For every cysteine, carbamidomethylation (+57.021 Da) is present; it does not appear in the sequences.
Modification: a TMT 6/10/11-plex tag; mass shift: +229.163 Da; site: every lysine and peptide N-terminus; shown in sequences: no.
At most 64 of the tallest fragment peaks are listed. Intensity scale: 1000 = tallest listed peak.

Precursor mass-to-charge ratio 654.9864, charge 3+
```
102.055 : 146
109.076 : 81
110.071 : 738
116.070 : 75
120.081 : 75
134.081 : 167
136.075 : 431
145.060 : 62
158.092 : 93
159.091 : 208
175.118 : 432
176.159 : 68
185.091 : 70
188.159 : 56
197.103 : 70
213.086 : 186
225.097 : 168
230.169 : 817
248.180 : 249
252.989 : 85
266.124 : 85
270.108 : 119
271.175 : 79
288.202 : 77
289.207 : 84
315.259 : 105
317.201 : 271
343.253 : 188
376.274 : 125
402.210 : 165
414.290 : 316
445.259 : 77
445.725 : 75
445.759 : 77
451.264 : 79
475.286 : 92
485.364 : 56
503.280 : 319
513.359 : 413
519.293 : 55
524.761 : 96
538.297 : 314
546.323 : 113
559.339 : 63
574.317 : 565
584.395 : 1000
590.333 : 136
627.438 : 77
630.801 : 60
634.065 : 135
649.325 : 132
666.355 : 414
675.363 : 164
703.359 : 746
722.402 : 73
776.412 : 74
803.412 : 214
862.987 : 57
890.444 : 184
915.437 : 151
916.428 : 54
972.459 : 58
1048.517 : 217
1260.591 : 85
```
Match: SWAEPDGTSHQSYLR, probability 0.99
Modifications: only the fixed ones; Elemental formula: C83[13C]4H128N23[15N]O28; Precursor error: -3.1 ppm; Cleavages seen: 13 of 14; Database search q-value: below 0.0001; Source protein: Chromatin-remodeling ATPase INO80 (Ino80, Q6ZPV2); Protein positions: 934-948; Species: Mus musculus; Order not shown by the fragments: P5-D6
Fragment matches: 102.055 -> immonium E, 110.071 -> immonium H, 136.075 -> immonium Y, 158.092 -> y1-17, 159.091 -> immonium W, 175.118 -> y1, 185.091 -> int. PD-28, 197.103 -> int. SH-28, 213.086 -> int. PD, 225.097 -> int. SH, 230.169 -> cleaved tag, 266.124 -> int. HQ, 270.108 -> int. PDG, 271.175 -> y2-17, 288.202 -> y2, 289.207 -> a1, 317.201 -> b1, 402.210 -> y6(2+), 445.725 -> y7(2+), 451.264 -> y3, 475.286 -> a2, 503.280 -> b2, 524.761 -> y9(2+), 538.297 -> y4, 546.323 -> a3, 574.317 -> b3, 630.801 -> y11(2+), 666.355 -> y5, 675.363 -> a4, 703.359 -> b4, 803.412 -> y6, 890.444 -> y7, 915.437 -> b6, 972.459 -> b7, 1048.517 -> y9, 1260.591 -> y11

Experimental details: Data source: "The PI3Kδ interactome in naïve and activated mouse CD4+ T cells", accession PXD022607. The sample originates from Mus musculus. The sample: material: CD4+ T cell blasts; extract: streptavidin affinity purification; mixed: p110δ-AviTag vs control pull-down, unstimulated vs TCR-stimulated. The digestion used trypsin. These are HCD spectra acquired on Q Exactive Plus.